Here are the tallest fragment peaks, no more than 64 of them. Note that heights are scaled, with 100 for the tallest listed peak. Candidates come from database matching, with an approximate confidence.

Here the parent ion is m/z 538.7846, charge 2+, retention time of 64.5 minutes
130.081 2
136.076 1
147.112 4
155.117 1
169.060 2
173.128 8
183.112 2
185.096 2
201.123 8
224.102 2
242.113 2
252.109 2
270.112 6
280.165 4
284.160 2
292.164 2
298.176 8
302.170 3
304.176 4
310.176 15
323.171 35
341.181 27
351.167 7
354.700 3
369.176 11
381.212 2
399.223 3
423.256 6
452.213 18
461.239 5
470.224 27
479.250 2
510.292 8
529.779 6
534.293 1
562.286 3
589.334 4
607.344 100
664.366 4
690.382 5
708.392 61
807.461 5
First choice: [Gln->pyro-Glu]-QGTVTPSLYK (confidence 0.99)
Error: -0.3 ppm; Intensity explained: 85%; Bonds covered: 8 of 9; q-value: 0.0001; Precursor neutral mass: 1075.555 Da; Order not fixed by the main ion series: Q1-G2
Ion assignments: y1 = 147.11; y2 = 310.18; y3 = 423.26; y4 = 510.29; y5 = 607.34; y5^2+ = 304.18; y6 = 708.39; y6^2+ = 354.70; y7 = 807.46; b2 = 169.06; b4 = 369.18; b5 = 470.22; y2-H2O = 292.16; y5-H2O = 589.33; y6-H2O = 690.38; b4-H2O = 351.17; b5-H2O = 452.21; a3 = 242.11; a4 = 341.18; parent-H2O^2+ = 529.78; int(TV-CO) = 173.13; int(TV-H2O) = 183.11; int(TV) = 201.12; int(VTP-H2O) = 280.17; int(TVT-H2O) = 284.16; int(VTP) = 298.18; int(TVT) = 302.17; int(TVTP) = 399.22; int(PSLY) = 461.24; Y immonium = 136.08

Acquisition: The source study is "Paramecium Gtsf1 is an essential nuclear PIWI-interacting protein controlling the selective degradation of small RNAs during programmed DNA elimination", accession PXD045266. Sample from Paramecium triaurelia. The sample: strain: 51; material: whole cells; time: about 1.5 h before onset of autogamy; extract: anti-FLAG immunoprecipitation. Digestion was done with trypsin. Acquired on LTQ Orbitrap Elite.